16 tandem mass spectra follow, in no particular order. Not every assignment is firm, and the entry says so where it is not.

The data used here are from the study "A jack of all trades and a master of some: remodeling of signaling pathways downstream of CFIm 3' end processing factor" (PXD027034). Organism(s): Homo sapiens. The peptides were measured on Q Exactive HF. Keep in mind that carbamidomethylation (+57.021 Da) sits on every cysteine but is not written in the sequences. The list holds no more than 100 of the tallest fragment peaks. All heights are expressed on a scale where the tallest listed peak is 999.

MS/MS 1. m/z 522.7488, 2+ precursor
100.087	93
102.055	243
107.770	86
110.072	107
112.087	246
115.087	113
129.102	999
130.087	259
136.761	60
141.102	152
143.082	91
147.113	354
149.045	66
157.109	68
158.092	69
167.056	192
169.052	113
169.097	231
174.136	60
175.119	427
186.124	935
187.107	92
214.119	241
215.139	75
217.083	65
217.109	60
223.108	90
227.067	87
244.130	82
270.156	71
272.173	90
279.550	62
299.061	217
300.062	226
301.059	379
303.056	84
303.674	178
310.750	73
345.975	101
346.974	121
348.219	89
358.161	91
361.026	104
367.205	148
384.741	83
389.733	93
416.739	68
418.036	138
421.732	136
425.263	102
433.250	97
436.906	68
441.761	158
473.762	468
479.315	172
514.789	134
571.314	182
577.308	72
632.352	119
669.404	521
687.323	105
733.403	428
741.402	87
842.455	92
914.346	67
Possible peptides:
* NVTM(+15.99)RS(+79.97)IK (good, 85%)
* NVT(+79.97)M(+15.99)RSIK (speculative, 10%)
The peaks do not settle the modification site.
PTMs: oxidation on M4 and phosphorylation on S6; Taxon: Homo sapiens
Fragment matches for the leading candidate:
ion	m/z
y1-H2O	129.102
a2	186.124
precursor-H3PO4^2	473.762
y6-H3PO4	733.403
y1	147.113
y1-NH3	130.087
Imm-R-NH3	112.087
b2	214.119
y6-H3PO4^2	367.205
y5-H3PO4	632.352
b6-H3PO4	687.323
y7-H3PO4^2	416.739

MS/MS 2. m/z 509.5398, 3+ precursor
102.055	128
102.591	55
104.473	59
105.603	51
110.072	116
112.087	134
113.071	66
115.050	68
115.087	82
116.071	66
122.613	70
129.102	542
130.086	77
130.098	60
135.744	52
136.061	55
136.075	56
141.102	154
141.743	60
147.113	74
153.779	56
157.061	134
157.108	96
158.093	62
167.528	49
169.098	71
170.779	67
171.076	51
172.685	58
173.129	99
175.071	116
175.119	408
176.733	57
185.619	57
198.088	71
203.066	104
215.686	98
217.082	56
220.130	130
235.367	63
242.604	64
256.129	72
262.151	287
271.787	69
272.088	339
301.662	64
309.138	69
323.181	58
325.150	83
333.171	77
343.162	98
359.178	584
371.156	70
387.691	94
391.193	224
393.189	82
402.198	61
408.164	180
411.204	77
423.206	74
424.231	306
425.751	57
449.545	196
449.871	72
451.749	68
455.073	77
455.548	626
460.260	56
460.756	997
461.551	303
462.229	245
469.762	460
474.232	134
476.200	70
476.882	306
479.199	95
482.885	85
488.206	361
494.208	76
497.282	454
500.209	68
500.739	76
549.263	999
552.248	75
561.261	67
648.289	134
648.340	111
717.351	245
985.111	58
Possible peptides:
* RGRS(+79.97)YDSSM(+15.99)ESR (firm, 98%)
PTMs: phosphorylation on S4 and oxidation on M9; Taxon: Homo sapiens
Fragment matches:
ion	m/z
b6-H3PO4^2	359.178
y1	175.119
precursor-CH4SO^3	488.206
precursor-H3PO4^3	476.882
y2	262.151
y3	391.193
b6^2	408.164
y6-CH4SO	648.289
Imm-R-NH3	112.087
y4-CH4SO	474.232
b4-H3PO4^2	220.130
Imm-E	102.055
y1-H2O	157.108
y5-CH4SO	561.261
b5-H3PO4^2	301.662
y1-NH3	158.093
b3^2	185.619
Imm-Y	136.075

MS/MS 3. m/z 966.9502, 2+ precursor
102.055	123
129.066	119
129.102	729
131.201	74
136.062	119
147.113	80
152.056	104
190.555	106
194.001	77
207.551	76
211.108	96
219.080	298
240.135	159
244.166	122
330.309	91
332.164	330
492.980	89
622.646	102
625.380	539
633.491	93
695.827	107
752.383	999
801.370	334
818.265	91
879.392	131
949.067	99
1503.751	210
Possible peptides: no reliable match

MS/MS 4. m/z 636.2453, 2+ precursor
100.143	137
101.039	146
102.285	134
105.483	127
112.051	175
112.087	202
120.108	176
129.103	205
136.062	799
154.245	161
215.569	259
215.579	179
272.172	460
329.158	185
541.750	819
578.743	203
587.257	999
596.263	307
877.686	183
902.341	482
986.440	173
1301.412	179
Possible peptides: no confident match

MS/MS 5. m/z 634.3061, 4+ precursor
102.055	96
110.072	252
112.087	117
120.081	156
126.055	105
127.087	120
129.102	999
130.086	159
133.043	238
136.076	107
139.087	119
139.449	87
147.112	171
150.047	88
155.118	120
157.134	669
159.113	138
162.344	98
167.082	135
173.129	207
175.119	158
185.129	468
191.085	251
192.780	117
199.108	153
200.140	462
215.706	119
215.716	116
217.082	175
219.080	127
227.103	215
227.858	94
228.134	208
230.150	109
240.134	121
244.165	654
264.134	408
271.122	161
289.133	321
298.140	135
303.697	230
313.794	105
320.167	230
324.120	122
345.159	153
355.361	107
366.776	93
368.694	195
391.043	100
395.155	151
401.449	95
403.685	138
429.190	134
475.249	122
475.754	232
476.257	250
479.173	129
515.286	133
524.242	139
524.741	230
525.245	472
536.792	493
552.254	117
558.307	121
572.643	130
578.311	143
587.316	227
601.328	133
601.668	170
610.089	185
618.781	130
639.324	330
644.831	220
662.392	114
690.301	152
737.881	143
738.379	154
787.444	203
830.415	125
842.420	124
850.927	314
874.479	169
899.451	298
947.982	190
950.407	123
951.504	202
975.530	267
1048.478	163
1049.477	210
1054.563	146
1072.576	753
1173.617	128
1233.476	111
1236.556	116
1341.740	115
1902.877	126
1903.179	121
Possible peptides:
* IACKS(+79.97)PPPESVDTPTSTKQWPK (firm, 99%)
PTMs: phosphorylation on S5; Taxon: Homo sapiens
Fragment matches:
ion	m/z
y1-H2O	129.102
y9	1072.576
a2	157.134
y2	244.165
y9^2	536.792
b2	185.129
b6-H3PO4	639.324
int CK	289.133
y15^2	850.927
y16^2	899.451
y8	975.530
Imm-C(cam)	133.043
b6-H3PO4^2	320.167
y10^2	587.316
y11^2	644.831
int PE	227.103
y6	787.444
b7-H3PO4^2	368.694
y17^2	947.982
int ES	217.082
y1	147.112
y7	874.479
y1-NH3	130.086
y13^2 iso1	738.379
int TP	199.108
b3	345.159
y9-H2O	1054.563
y10-H2O^2	578.311
y13^2	737.881
int PTSTK	515.286
y10	1173.617
y15-NH3^2	842.420
y4	558.307
int TK	230.150
Imm-E	102.055

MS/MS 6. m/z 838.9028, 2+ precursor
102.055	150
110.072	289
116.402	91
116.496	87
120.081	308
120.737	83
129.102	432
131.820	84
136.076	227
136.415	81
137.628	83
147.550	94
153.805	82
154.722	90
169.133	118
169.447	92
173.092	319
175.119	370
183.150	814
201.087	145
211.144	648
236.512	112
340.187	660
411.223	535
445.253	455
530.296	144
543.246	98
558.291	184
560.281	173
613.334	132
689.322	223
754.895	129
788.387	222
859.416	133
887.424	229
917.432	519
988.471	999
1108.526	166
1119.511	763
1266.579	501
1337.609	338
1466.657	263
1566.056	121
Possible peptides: unassigned

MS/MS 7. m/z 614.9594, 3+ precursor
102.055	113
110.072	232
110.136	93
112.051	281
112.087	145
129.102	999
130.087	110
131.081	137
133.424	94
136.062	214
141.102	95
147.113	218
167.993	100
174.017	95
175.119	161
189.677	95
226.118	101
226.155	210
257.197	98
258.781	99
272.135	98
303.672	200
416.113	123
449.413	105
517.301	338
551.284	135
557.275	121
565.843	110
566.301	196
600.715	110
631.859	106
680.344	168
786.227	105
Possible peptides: none found

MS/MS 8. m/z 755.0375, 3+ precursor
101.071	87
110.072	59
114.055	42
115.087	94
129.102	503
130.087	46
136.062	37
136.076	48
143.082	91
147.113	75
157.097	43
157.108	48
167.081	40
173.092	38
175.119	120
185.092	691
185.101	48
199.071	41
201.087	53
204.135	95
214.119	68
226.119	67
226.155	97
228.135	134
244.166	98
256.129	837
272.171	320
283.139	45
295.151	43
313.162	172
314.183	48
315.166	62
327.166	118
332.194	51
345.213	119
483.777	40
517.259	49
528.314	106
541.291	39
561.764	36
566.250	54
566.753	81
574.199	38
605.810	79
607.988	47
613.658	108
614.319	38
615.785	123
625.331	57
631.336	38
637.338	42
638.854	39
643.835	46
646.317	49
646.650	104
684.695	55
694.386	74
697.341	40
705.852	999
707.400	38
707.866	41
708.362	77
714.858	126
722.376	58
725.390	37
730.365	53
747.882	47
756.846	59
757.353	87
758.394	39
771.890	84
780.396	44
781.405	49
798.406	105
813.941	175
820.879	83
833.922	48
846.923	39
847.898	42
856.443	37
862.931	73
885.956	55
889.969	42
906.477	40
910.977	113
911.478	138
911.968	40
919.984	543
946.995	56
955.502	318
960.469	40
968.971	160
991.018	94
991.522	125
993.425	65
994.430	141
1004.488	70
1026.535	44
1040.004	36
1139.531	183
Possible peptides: not identified

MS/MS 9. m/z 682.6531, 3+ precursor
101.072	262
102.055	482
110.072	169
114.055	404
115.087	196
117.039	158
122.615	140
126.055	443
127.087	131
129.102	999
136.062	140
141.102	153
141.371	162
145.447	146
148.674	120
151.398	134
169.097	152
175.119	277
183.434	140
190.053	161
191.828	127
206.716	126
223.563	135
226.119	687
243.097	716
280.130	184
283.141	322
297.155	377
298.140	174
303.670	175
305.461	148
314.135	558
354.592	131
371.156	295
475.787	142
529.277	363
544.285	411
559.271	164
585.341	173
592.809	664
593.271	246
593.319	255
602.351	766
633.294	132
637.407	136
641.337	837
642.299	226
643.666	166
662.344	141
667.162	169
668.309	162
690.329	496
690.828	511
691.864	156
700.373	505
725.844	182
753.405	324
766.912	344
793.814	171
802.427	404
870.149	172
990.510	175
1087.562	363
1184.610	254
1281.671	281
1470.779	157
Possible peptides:
* (+42.01)-AEAGPQAPPPPGT(+79.97)PSRHEK (good, 95%)
PTMs: acetylation on the N-terminus and phosphorylation on T13; Taxon: Homo sapiens
Fragment matches:
ion	m/z
y1-H2O	129.102
y12-H3PO4^2	641.337
b2	243.097
int AGP	226.119
y11-H3PO4^2	592.809
b3	314.135
y12^2 iso1	690.828
y12^2	690.329
Imm-E	102.055
y10-H3PO4^2	544.285
b1	114.055
int PQA	297.155
y10-H3PO4	1087.562
y6	753.405
int GPQ	283.141
b4	371.156
y12-H3PO4	1281.671
Imm-Q	101.072
y11-H3PO4^2 iso1	593.319
y11-H3PO4	1184.610
y10^2	593.271
y13^2	725.844
y9-H3PO4	990.510
Imm-H	110.072
y11-NH3^2	633.294

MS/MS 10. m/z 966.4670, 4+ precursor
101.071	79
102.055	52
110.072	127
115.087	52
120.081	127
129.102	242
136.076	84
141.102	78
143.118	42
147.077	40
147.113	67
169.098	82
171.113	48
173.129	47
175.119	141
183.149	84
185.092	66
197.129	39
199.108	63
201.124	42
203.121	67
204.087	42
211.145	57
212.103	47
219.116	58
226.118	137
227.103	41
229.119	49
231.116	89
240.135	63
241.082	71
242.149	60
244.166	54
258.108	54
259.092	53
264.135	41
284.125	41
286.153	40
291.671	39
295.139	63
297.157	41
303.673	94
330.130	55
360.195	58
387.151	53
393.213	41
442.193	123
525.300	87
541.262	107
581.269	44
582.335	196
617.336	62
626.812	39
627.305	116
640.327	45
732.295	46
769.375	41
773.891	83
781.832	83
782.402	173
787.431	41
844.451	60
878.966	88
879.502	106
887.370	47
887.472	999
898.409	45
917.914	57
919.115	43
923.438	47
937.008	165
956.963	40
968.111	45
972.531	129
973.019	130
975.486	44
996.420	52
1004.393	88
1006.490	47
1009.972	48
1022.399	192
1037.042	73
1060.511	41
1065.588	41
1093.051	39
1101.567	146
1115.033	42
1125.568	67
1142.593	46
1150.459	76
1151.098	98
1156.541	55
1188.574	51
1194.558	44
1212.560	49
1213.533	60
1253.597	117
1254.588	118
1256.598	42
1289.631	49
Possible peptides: no reliable match

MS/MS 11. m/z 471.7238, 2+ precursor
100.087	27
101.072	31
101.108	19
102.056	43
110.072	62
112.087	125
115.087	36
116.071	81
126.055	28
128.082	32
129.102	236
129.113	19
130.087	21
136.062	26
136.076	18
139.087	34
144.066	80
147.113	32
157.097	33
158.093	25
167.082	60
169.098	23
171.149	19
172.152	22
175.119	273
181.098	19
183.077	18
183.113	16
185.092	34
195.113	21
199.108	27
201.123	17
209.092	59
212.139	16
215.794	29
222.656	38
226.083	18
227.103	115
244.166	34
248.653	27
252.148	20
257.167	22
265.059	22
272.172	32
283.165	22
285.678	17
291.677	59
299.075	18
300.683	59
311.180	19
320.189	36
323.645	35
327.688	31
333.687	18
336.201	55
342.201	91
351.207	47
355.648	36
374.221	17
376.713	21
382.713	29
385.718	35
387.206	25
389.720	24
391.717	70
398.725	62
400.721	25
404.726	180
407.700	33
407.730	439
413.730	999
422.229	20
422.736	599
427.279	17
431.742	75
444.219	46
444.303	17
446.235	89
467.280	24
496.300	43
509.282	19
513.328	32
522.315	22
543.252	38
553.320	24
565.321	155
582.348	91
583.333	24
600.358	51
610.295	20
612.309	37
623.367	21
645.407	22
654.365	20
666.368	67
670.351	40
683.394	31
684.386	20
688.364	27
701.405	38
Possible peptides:
* (+42.01)-TTSS(+79.97)IRR (firm, 98%)
PTMs: acetylation on the N-terminus and phosphorylation on S4; Taxon: Homo sapiens
Fragment matches:
ion	m/z
precursor-H3PO4^2	422.736
y1	175.119
Imm-R-NH3	112.087
b2-H2O	227.103
a1	116.071
b1	144.066
y5-H3PO4^2	300.683
y5-H3PO4	600.358
y6-H3PO4^2	351.207
b6-H3PO4	670.351
y6-H3PO4	701.405
y4-H3PO4	513.328
y1-NH3	158.093
y4-H3PO4^2	257.167
Imm-R	129.113
y3-NH3	427.279
y3	444.303

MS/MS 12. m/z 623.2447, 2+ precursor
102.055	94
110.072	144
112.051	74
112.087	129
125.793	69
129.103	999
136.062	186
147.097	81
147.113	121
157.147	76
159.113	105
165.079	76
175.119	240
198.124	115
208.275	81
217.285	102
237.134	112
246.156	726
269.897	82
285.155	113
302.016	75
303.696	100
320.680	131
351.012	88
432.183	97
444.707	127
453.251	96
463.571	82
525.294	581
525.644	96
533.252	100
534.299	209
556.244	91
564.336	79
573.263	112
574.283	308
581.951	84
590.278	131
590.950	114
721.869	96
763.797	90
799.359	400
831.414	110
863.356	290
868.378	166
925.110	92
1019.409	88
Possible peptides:
* KSS(+79.97)PEM(+15.99)EDAR (tentative, 60%)
* KS(+79.97)SPEM(+15.99)EDAR (speculative, 30%)
The peaks do not settle the modification site.
Taxon: Homo sapiens
Fragment matches for the leading candidate:
ion	m/z
y2	246.156
y7-CH4SO	799.359
y7	863.356
y1	175.119
Imm-R-NH3	112.087
b2-H2O	198.124
b3-H3PO4	285.155
y5-CH4SO	573.263
y7^2	432.183
Imm-E	102.055
y9-H3PO4	1019.409

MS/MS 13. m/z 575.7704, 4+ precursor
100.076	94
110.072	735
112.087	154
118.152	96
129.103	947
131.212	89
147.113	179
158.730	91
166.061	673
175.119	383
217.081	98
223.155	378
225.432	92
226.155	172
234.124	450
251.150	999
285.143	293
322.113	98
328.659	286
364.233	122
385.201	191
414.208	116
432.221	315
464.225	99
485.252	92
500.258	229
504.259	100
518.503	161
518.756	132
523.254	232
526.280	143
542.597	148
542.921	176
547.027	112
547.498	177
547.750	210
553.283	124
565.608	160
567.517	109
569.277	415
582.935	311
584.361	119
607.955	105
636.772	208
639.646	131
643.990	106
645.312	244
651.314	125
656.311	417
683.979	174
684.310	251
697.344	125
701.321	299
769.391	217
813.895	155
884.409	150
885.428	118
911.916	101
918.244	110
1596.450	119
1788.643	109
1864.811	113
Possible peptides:
* IHLGSS(+79.97)PKKGGNCDLSHQER (good, 85%)
* IHLGS(+79.97)SPKKGGNCDLSHQER (speculative, 15%)
The peaks do not settle the modification site.
PTMs: phosphorylation on S6; Taxon: Homo sapiens
Fragment matches for the leading candidate:
ion	m/z
b2	251.150
Imm-H	110.072
y5	656.311
y4	569.277
y1	175.119
a2	223.155
y3	432.221
y4^2	285.143
y5^2	328.659
y18^3 iso1	684.310
y6	769.391
y19^4 iso1	547.750
y11^2	636.772
y6^2	385.201
y19^4	547.498
y18^3	683.979
int PK	226.155
Imm-R-NH3	112.087
y14^3	542.597
b3	364.233
y3-H2O	414.208

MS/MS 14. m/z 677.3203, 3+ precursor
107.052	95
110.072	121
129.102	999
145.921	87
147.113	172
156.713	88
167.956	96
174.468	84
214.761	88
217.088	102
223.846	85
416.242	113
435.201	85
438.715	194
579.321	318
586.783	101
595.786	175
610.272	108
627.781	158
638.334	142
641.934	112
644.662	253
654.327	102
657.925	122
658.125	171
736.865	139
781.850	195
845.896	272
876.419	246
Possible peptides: unknown

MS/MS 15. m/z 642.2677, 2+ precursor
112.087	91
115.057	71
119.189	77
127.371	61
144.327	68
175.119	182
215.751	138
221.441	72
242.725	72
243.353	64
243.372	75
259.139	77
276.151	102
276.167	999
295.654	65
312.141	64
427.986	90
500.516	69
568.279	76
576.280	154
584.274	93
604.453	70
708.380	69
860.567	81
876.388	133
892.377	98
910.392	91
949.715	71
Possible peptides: unidentified

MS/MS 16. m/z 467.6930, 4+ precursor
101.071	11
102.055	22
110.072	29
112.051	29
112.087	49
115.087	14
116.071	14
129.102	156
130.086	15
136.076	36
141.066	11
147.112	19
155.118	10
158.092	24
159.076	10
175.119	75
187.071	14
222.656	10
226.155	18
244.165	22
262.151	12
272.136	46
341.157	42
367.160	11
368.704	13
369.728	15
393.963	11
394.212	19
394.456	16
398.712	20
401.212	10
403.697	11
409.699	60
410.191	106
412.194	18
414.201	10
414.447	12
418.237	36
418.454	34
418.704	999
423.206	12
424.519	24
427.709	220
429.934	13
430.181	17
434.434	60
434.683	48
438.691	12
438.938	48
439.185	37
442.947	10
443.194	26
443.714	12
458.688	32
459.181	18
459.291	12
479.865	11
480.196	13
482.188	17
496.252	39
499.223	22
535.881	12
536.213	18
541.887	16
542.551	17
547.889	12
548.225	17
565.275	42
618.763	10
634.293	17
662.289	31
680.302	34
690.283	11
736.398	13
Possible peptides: no peptide assigned